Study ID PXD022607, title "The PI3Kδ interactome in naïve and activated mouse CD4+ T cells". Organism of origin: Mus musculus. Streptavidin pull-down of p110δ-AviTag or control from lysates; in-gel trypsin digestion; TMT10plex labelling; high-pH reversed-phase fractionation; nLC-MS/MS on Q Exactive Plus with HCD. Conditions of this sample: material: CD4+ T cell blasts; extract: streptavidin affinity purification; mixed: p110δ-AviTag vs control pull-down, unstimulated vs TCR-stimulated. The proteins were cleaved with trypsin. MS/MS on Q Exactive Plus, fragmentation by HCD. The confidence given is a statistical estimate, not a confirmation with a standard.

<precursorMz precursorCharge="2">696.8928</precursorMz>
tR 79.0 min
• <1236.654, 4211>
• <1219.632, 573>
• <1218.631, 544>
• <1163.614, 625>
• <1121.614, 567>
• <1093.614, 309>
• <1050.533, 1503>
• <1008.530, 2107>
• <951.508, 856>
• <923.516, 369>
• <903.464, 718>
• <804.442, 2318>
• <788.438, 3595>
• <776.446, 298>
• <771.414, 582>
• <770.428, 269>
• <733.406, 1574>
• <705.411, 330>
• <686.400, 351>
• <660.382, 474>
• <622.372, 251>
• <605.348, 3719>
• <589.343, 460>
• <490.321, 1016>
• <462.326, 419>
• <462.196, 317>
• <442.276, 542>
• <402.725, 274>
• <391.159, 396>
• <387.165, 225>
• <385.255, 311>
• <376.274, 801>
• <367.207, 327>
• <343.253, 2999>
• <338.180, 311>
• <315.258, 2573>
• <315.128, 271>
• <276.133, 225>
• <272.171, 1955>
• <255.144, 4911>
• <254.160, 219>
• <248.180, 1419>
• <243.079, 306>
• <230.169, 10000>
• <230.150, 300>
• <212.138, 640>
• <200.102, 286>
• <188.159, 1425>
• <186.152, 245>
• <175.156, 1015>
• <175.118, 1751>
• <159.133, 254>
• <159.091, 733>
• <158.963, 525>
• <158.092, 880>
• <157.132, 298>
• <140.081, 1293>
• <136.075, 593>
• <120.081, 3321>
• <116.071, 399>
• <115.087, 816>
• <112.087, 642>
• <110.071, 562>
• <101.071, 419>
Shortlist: unidentified
Measured neutral mass: 1391.771 Da